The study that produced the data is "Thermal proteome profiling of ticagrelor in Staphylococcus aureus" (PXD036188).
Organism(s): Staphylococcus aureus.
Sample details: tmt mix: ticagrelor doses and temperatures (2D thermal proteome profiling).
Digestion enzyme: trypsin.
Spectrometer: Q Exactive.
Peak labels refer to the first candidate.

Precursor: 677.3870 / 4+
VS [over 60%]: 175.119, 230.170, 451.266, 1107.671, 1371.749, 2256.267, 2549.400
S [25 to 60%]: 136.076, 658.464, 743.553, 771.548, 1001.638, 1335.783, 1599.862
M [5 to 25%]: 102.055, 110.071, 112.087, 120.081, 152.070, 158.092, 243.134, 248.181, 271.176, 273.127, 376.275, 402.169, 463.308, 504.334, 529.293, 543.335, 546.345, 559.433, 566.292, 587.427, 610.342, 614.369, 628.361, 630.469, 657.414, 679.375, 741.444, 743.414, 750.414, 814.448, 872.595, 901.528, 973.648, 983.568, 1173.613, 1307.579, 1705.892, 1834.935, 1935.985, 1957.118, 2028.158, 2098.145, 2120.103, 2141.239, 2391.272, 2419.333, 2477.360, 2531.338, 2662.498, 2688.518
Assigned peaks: 175.119 is y1; 451.266 is y3; 566.292 is y4; 679.375 is y5; 750.414 is y6; 1107.671 is y7; 1335.783 is y9; 1705.892 is y13; 1834.935 is y14; 1935.985 is y15; 2120.103 is y17; 587.427 is b1; 658.464 is b2; 771.548 is b3; 872.595 is b4; 1001.638 is b5; 1371.749 is b9; 1599.862 is b11; 1957.118 is b12; 2028.158 is b13; 2141.239 is b14; 2256.267 is b15; 2419.333 is b16; 158.092 is y1-NH3; 271.176 is y2-NH3; 543.335 is b6-NH3++; 559.433 is a1; 630.469 is a2; 743.553 is a3; 973.648 is a5; 657.414 is int(IDK[+229.1629]A); 102.055 is imm E; 112.087 is imm R-NH3; 136.076 is imm Y; 230.170 is whole tag
Plausible peptides:
#1 [+229.1629]-K[+229.1629]ALTETDGD[-18.0106]IDK[+229.1629]AIDYLR 45%
#2 [+229.1629]-K[+229.1629]ALTETD[-18.0106]GDIDK[+229.1629]AIDYLR 40%
Organism: Staphylococcus aureus